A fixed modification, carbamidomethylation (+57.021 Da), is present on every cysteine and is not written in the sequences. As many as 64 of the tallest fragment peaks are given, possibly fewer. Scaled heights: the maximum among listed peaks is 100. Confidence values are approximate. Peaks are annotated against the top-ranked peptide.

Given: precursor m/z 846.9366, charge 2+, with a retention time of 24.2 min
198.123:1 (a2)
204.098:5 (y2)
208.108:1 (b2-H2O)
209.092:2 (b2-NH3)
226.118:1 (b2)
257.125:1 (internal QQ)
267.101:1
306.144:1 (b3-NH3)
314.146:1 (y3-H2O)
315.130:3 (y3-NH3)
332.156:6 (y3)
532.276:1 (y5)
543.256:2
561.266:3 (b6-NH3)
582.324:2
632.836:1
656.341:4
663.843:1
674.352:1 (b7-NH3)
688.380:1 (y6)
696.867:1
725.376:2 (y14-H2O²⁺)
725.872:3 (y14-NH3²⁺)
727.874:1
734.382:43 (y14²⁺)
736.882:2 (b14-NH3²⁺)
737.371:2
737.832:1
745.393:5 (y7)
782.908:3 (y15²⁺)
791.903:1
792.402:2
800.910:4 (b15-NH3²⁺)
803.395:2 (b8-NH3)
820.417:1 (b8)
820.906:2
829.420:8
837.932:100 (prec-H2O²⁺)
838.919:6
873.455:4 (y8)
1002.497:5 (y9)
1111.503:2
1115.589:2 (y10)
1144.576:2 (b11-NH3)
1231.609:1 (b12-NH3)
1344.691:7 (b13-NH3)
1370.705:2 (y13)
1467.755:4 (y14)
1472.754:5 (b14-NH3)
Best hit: QPPPGTLEQGRSIQQG, 99%
Monoisotopic mass: 1691.8591 Da
Precursor mass error: -0.3 ppm
Measured neutral mass: 1691.859 Da
Residues whose order the peaks leave open: P4-T6, S12-I13, Q15-G16

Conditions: Recorded for this sample: run type: standard. Tandem mass spectra were obtained by HCD. The sample consists of synthetic peptides.